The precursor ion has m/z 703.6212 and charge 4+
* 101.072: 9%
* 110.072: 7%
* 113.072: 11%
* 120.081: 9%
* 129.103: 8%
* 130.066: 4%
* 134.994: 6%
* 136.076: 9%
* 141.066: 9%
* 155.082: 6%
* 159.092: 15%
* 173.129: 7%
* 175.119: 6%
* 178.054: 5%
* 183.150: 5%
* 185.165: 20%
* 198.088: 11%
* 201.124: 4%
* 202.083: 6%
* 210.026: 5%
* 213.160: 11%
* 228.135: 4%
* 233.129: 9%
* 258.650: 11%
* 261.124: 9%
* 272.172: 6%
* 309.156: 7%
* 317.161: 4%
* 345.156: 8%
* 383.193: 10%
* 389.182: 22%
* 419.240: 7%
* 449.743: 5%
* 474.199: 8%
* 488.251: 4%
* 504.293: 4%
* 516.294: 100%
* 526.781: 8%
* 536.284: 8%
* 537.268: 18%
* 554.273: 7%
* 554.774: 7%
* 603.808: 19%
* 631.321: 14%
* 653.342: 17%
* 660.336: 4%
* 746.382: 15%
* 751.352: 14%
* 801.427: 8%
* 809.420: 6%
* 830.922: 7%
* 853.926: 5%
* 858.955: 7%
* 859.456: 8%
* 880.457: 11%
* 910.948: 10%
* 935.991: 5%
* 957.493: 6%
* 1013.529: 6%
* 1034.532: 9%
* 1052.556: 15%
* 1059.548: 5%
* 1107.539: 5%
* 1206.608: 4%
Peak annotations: 110.072: H immonium; 113.072: a1; 120.081: F immonium; 141.066: b1; 155.082: PG internal; 175.119: y1; 198.088: b2; 258.650: y4^2+; 272.172: y2; 309.156: PGPG internal; 317.161: a3; 345.156: b3; 383.193: PGLD internal; 419.240: y3; 449.743: y8^2+; 474.199: b4; 504.293: PLHGV internal; 516.294: y4; 526.781: y10^2+; 537.268: PGPGLD internal; 631.321: y5; 801.427: y7; 830.922: b15^2+; 880.457: b16^2+; 957.493: b18^2+; 1034.532: b20^2+; 1052.556: y10
Top candidate: (carb)-PGFEVKPSELEPLHGVPGPGLDPFPR (very high)
Mods: carbamylation on the N-terminus; Share of listed intensity explained: 51%; Protein match: Atrophin-1 (ATN1, P54259); Location: 948-973

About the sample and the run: The sample analysed here came from Homo sapiens. The sample: strain: U2OS; material: cells; method: Q Exactive HF. The peptides come from proteins digested with trypsin. These are HCD spectra.